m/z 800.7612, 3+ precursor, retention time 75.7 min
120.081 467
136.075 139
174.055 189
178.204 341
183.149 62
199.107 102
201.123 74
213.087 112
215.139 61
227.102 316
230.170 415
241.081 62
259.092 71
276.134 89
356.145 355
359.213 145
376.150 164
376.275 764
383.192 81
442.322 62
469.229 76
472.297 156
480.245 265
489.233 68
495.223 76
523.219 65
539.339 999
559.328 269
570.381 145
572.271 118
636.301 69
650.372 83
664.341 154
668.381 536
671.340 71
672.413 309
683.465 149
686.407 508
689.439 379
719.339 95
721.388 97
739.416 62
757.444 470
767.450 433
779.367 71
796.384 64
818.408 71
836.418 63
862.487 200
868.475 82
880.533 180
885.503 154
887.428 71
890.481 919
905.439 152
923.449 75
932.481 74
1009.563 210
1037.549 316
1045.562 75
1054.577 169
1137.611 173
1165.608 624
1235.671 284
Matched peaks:
mz,ion
376.275,y1
539.339,y2
686.407,y3
757.444,y4
885.503,y5
739.416,y11^2+
523.219,b4
636.301,b5
836.418,b7
923.449,b8
868.475,y5-NH3
719.339,b6-H2O
818.408,b7-H2O
905.439,b8-H2O
495.223,a4
376.150,internal-PDY
383.192,internal-PIGD
480.245,internal-PPIGD
489.233,internal-PDYL
120.081,imm. F
136.075,imm. Y
230.170,whole tag
Best hit: FPDYLTVSPPIGDLQAFYK[TMT6plex]
How sure: 0.99
Modified residues: a TMT 6/10/11-plex tag on K19 | Chemical formula: C113[13C]4H171N22[15N]O31 | Precursor mass error: +0.1 ppm | Intensity explained: 39% | Bonds covered: 9 of 18 | Source protein: Arginine--tRNA ligase, cytoplasmic (Rars1, Q9D0I9) | Location: 256-274 | Precursor neutral mass: 2399.262 Da | Stretches of unproven order: F1-Y4, T6-V7, P9-L14

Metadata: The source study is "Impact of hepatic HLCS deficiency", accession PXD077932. The material is from Mus musculus. Recorded for this sample: run type: fraction series; material: liver; genotype: Hlcs floxed; time: 24 h fasted; tmt mix: eGFP-injected control and iCre-injected Hlcs liver knockout; fraction: 7. Digested with trypsin. Instrument: Orbitrap Fusion Lumos; fragmentation: HCD.